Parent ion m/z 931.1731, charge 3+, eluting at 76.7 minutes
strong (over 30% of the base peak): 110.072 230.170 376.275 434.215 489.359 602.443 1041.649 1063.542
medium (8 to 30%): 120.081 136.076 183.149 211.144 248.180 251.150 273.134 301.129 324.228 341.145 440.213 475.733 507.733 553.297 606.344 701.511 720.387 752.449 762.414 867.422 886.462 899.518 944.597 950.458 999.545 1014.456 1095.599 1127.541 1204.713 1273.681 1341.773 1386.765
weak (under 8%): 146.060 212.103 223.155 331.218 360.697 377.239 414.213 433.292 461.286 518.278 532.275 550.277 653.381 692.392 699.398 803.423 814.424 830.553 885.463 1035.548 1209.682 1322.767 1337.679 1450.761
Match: (+229.16)-FTQNM(+15.99)M(+15.99)IPIIHYPNEVIIK(+229.16) 0.99
Calculated mass: 2790.5218 Da | Matched intensity: 77% | Order not shown by the fragments: T2-Q3, P8-I9
Annotation: y7 1041.649; immonium H 110.072; y1 376.275; intact tag 230.170; y2 489.359; y3 602.443; b7-CH4SO 1063.542; int IP-CO 183.149; int IP 211.144; b7 1127.541; y8 1204.713; int HY-CO 273.134; int PNEV 440.213; b6-CH4SO 950.458; int PNE 341.145; int HY 301.129; b4 720.387; y4 701.511; b10-CH4SO 1386.765; b9-CH4SO 1273.681; immonium Y 136.076; immonium F 120.081; b6 1014.456; int PNEVI 553.297; y9 1341.773; b3 606.344; b5 867.422; int IPI 324.228; y6 944.597; int IH 251.150; int IH-CO 223.155; b1 377.239; int PIIH 461.286; int PN 212.103; b5-CH4SO 803.423; b10 1450.761; b9 1337.679; y5 830.553; int IHY 414.213; a4 692.392

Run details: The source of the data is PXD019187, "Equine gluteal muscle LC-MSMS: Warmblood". Sample origin: Equus caballus. Sample details: strain: Warmblood; material: gluteus medius muscle; mixed groups: myofibrillar myopathy and control horses in one TMT10 set; extract: RIPA buffer protein extract, tryptic peptides. Digestion protease: trypsin. Note that the instrument was Q Exactive HF.